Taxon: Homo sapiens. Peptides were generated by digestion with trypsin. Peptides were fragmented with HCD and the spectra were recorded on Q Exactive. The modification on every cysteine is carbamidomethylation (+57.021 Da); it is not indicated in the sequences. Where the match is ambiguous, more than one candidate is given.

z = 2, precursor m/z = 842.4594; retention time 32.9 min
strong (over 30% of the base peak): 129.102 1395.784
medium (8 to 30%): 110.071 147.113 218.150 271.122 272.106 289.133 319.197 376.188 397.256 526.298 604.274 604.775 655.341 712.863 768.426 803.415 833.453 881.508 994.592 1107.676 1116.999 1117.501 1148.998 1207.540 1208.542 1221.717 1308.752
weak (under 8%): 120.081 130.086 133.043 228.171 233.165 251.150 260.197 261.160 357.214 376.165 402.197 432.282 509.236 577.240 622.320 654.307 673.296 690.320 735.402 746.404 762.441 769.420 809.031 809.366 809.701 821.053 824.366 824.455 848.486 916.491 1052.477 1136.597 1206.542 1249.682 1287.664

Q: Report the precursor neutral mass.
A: Neutral mass = 2 × (m/z − 1.00728) = 1682.904 Da.

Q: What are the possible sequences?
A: CKSSNLIILEEHLK (prob. 0.99)

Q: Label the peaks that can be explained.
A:
- immonium H, 110.07
- y1-H2O, 129.10
- y1-NH3, 130.09
- a1, 133.04
- y1, 147.11
- internal-HL, 251.15
- y2, 260.20
- b2-H2O, 271.12
- b2-NH3, 272.11
- b2, 289.13
- b3, 376.17
- y3, 397.26
- internal-SSNL, 402.20
- internal-LEEH, 509.24
- y4, 526.30
- b5, 577.24
- y5, 655.34
- b6-NH3, 673.30
- b6, 690.32
- b12²⁺, 712.86
- y13²⁺, 762.44
- y6, 768.43
- b7, 803.42
- parent-H2O²⁺, 833.45
- y7, 881.51
- b8, 916.49
- y8, 994.59
- y9, 1107.68
- y10, 1221.72
- b11, 1287.66
- y11, 1308.75
- y12, 1395.78

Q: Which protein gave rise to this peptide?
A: Complement factor H (CFH, P08603), residues 753 to 766.

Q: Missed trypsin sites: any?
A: 1 (after K2).